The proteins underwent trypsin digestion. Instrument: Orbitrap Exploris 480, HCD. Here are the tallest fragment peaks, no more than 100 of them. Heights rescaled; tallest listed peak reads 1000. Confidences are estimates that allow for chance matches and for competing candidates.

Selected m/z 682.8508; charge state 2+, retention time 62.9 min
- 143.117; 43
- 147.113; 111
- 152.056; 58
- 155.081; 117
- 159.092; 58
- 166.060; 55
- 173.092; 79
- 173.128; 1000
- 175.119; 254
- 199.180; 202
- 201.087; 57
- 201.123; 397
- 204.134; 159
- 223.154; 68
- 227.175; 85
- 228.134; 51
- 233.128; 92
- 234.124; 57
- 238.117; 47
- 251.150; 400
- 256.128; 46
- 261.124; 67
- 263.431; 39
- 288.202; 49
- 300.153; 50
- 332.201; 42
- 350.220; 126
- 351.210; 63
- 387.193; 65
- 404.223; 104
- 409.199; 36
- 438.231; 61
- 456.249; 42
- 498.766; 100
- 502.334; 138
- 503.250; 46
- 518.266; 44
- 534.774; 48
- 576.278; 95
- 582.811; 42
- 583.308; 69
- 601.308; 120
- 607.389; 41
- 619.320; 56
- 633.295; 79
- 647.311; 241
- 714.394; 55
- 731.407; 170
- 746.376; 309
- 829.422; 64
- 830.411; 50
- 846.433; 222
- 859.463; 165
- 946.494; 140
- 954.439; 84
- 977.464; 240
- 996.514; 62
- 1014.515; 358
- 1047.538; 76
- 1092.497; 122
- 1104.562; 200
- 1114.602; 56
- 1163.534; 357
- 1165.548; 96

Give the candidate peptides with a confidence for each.
EAPAHLIDWQGK (99%)

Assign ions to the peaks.
m/z 147.113: y1
m/z 159.092: immonium W
m/z 173.092: a2
m/z 201.087: b2
m/z 204.134: y2
m/z 498.766: y8^2
m/z 518.266: y4
m/z 582.811: y10^2
m/z 601.308: b6-18
m/z 619.320: b6
m/z 633.295: y5
m/z 714.394: b7-18
m/z 746.376: y6
m/z 829.422: b8-18
m/z 859.463: y7
m/z 996.514: y8

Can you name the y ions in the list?
y1, y2, y4, y5, y6, y7, y8 and y10.